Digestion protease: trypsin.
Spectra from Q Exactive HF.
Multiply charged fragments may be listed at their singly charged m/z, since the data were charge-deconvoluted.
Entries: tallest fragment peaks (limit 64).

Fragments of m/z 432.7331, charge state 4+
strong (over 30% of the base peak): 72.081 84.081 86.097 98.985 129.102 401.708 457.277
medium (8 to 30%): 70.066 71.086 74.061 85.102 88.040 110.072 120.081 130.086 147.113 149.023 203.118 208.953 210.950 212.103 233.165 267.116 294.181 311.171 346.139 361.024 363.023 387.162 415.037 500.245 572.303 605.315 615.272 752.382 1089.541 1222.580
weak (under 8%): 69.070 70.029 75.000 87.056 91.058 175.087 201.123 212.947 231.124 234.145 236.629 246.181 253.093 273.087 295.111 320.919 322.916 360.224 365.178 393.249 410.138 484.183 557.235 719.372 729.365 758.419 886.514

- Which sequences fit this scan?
  DRDLDNIKHDIVFK
Conf.: 0.99
Could also be: none found

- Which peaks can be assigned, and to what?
  72.08 immonium V, 74.06 y1^2, 84.08 immonium K-NH3, 86.10 immonium L/I, 87.06 immonium N, 88.04 a1, 110.07 immonium H, 120.08 immonium F, 129.10 y1-H2O, 130.09 y1-NH3, 147.11 y1, 294.18 y2, 387.16 b3, 393.25 y3, 500.25 b4, 615.27 b5, 758.42 y6, 886.51 y7, 1089.54 b9-H2O, 1222.58 b10

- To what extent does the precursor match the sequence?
  Theoretical m/z 432.7323; mass error +1.8 ppm.

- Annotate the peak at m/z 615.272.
  The peak at m/z 615.272 comes from b5, that is, the first 5 residues (DRDLD), charge 1+.

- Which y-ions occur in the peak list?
  y1, y2, y3, y6 and y7.

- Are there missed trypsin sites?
  After R2 and K8; 2 in total.